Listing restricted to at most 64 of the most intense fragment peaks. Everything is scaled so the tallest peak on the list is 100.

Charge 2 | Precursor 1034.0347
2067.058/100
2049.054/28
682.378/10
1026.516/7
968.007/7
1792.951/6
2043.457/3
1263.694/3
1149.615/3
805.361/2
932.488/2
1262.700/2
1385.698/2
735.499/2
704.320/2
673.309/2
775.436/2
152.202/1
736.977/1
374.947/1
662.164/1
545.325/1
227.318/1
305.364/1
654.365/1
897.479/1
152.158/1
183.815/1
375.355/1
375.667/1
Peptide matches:
- RQLFHPEQLITGKEDAAN (45%)
- RQIFHPEQLITGKEDAAN (45%)
Observed mass: 2066.055 Da
Assigned peaks (best match): 704.320 [y7], 805.361 [y8 +T], 1385.698 [y13], 682.378 [b5], 1149.615 [b9], 1262.700 [b10 +I], 932.488 [b16^2+], 968.007 [b17^2+ +A], 2067.058 [p], 1263.694 [b10 iso1]

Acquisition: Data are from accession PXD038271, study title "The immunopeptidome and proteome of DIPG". The sample analysed here came from Homo sapiens. Experimental condition: strain: SU-DIPG35; material: cultured cells; health: diffuse intrinsic pontine glioma; medium: tumor stem medium; extract: HLA-A2 peptide pull-down (BB7.2); method: Q Exactive Plus, nanoLC-MS/MS DDA. The experiment did not involve protease digestion of the sample.